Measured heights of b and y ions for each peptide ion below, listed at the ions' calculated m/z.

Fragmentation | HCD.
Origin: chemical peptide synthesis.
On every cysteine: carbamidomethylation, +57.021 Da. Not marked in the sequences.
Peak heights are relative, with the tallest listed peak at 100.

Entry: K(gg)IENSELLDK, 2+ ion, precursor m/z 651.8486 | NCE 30
147.113 18 y(1)
262.140 24 y(2)
356.229 14 b(2)
375.224 15 y(3)
485.272 8 b(3)
488.308 11 y(4)
599.315 3 b(4)
617.350 3 y(5)
686.347 7 b(5)
704.383 9 y(6)
815.389 8 b(6)
818.425 21 y(7)
928.473 8 b(7)
947.468 100 y(8)
1041.557 6 b(8)
1060.552 20 y(9)
1156.584 4 b(9)

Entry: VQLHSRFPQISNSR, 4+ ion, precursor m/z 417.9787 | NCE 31
175.119 11 y(1)
228.134 21 b(2)
262.151 14 y(2)
341.218 3 b(3)
361.209 8 b(6)++
365.202 6 b(9)+++
376.194 41 y(3)
401.214 2 y(7)++
434.743 15 b(7)++
443.565 16 y(11)+++
463.226 100 y(4)
469.921 2 b(12)+++
478.277 2 b(4)
481.260 3 y(12)+++
483.269 9 b(8)++
547.299 52 b(9)++
552.799 4 y(9)++
576.310 30 y(5)
596.315 32 y(10)++
664.845 26 y(11)++
704.369 3 y(6)
721.410 3 b(6)
801.421 3 y(7)
868.479 6 b(7)
1093.590 3 b(9)

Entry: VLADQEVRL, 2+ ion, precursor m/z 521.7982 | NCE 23
132.102 1 y(1)
213.160 41 b(2)
284.197 7 b(3)
288.203 6 y(2)
322.690 1 y(5)++
387.271 5 y(3)
399.224 3 b(4)
415.722 5 y(7)++
456.251 7 b(8)++
472.264 11 y(8)++
516.314 5 y(4)
527.282 1 b(5)
644.373 9 y(5)
656.325 2 b(6)
755.393 2 b(7)
759.400 19 y(6)
830.437 100 y(7)
943.521 9 y(8)

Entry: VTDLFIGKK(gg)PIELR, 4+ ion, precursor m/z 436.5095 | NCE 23
201.123 15 b(2)
288.203 6 y(2)
314.195 3 y(5)++
316.150 7 b(3)
333.210 2 y(7)+++
352.217 8 y(8)+++
389.912 8 y(9)+++
417.246 3 y(3)
429.234 12 b(4)
438.935 3 y(10)+++
476.629 4 y(11)+++
499.311 10 y(7)++
514.972 11 y(12)+++
527.822 100 y(8)++
548.654 36 y(13)+++
576.303 17 b(5)
584.364 48 y(9)++
627.382 9 y(5)
657.898 35 y(10)++
714.440 12 y(11)++

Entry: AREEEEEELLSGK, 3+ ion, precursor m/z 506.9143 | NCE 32
147.113 13 y(1)
202.629 1 y(4)++
204.134 30 y(2)
228.146 8 b(2)
243.619 1 b(4)++
259.171 4 y(5)++
291.166 100 y(3)
308.140 4 b(5)++
357.188 8 b(3)
372.662 4 b(6)++
404.250 72 y(4)
437.183 3 b(7)++
486.231 41 b(4)
501.704 3 b(8)++
517.334 49 y(5)
615.273 70 b(5)
646.377 44 y(6)
744.316 56 b(6)
775.420 23 y(7)
873.358 30 b(7)
904.462 5 y(8)
1002.401 31 b(8)
1115.485 6 b(9)

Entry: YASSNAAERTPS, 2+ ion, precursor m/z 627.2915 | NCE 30
106.050 4 y(1)
203.103 80 y(2)
235.108 71 b(2)
304.150 4 y(3)
322.140 20 b(3)
460.251 24 y(4)
475.720 4 b(9)++
510.241 7 y(10)++
523.215 7 b(5)
589.294 42 y(5)
594.252 7 b(6)
660.331 89 y(6)
731.368 51 y(7)
845.411 49 y(8)
932.443 38 y(9)
950.433 7 b(9)
1019.475 100 y(10)
1051.480 38 b(10)
1090.512 20 y(11)

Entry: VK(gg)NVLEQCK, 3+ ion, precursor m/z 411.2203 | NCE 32
147.113 32 y(1)
228.632 2 b(3)++
307.143 91 y(2)
339.168 8 y(5)++
342.214 21 b(2)
399.229 6 b(6)++
435.202 18 y(3)
456.257 88 b(3)
555.325 73 b(4)
564.245 100 y(4)
668.409 5 b(5)
677.329 50 y(5)
776.397 3 y(6)
890.440 4 y(7)

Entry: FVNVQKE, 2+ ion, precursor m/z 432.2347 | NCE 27
148.060 5 y(1)
247.144 28 b(2)
276.155 27 y(2)
358.701 1 y(6)++
361.187 12 b(3)
404.214 18 y(3)
460.255 3 b(4)
503.282 13 y(4)
617.325 100 y(5)
716.394 22 y(6)

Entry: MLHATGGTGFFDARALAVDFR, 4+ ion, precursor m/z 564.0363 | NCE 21
245.132 1 b(2)
268.645 3 y(4)++
304.164 1 y(5)++
322.187 21 y(2)
382.191 2 b(3)
385.187 4 b(8)++
413.697 6 b(9)++
427.563 15 y(11)+++
437.214 6 y(3)
453.228 2 b(4)
476.586 11 y(12)+++
487.232 5 b(10)++
488.235 1 b(14)+++
495.593 3 y(13)+++
509.793 25 y(9)++
529.276 4 y(14)+++
536.283 9 y(4)
548.283 1 y(15)+++
554.276 3 b(5)
560.766 2 b(11)++
567.307 48 y(10)++
607.320 9 y(5)
611.297 2 b(6)
618.279 2 b(12)++
640.841 100 y(11)++
668.318 7 b(7)
670.338 3 y(19)+++
708.032 1 y(20)+++
714.375 24 y(12)++
742.886 26 y(13)++
767.367 5 b(15)++
769.366 8 b(8)
793.410 1 y(14)++
823.909 3 b(16)++
826.388 18 b(9)
850.431 3 y(16)++
859.428 4 b(17)++
973.456 9 b(10)

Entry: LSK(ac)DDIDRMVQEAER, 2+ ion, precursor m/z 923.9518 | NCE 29
175.119 53 y(1)
304.162 4 y(2)
375.199 38 y(3)
504.241 3 y(4)
509.759 100 y(8)++
567.272 4 y(9)++
601.283 8 b(5)
623.814 79 y(10)++
632.300 9 y(5)
672.335 4 b(11)++
681.328 93 y(11)++
731.368 12 y(6)
738.841 3 y(12)++
823.894 3 y(13)++
829.394 5 b(7)
862.409 13 y(7)
867.410 3 y(14)++
985.495 4 b(8)
1018.510 13 y(8)
1116.535 17 b(9)
1215.604 10 b(10)
1343.662 5 b(11)
1472.705 20 b(12)
1672.785 11 b(14)

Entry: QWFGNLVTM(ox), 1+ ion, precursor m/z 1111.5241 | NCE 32
166.053 27 y(1)
267.101 100 y(2)
315.145 40 b(2)
366.169 15 y(3)
462.214 25 b(3)
479.253 10 y(4)
519.235 6 b(4)
633.278 15 b(5)
746.362 23 b(6)
797.386 8 y(7)
845.430 21 b(7)